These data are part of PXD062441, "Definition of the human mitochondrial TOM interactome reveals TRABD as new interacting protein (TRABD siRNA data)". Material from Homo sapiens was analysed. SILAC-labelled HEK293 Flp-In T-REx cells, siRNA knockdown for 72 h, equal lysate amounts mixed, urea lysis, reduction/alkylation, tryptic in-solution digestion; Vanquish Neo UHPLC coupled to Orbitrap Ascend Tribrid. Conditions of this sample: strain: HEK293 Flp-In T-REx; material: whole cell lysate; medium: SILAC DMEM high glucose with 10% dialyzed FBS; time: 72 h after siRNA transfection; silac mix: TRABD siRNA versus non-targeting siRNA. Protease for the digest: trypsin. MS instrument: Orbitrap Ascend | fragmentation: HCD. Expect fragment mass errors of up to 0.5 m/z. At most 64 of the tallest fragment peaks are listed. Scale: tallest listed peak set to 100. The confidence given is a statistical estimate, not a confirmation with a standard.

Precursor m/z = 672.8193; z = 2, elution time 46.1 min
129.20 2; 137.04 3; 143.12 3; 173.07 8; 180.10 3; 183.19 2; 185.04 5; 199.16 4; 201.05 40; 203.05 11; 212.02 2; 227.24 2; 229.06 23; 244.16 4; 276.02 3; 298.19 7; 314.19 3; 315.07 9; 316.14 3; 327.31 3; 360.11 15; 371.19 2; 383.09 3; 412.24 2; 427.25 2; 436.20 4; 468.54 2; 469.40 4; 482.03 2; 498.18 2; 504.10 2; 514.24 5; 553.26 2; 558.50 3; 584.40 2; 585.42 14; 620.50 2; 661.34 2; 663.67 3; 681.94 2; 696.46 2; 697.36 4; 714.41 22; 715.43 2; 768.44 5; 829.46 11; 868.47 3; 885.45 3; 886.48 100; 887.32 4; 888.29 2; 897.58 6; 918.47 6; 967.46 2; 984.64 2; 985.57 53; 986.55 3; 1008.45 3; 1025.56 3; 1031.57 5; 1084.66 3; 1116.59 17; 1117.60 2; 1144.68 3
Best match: DLMVGDEASELR(+10), probability 99%
PTMs: a heavy SILAC label on R12
Precursor error: -1.9 ppm
Matched intensity: 71%
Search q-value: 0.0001
Protein match: Actin-related protein 2 (ACTR2, P61160)
Observed mass: 1343.624 Da
Order not fixed by the main ion series: D1-L2
Explained peaks:
* 185.04 = y_1
* 201.05 = a_2
* 229.06 = b_2
* 298.19 = y_2
* 360.11 = b_3
* 427.25 = y_3
* 514.24 = y_4
* 585.42 = y_5
* 696.46 = y_6-18
* 697.36 = y_6-17
* 714.41 = y_6
* 715.43 = y_6 isotope
* 829.46 = y_7
* 868.47 = y_8-18
* 886.48 = y_8
* 887.32 = y_8 isotope
* 918.47 = b_9
* 967.46 = y_9-18
* 985.57 = y_9
* 986.55 = y_9 isotope
* 1116.59 = y_10
* 1117.60 = y_10 isotope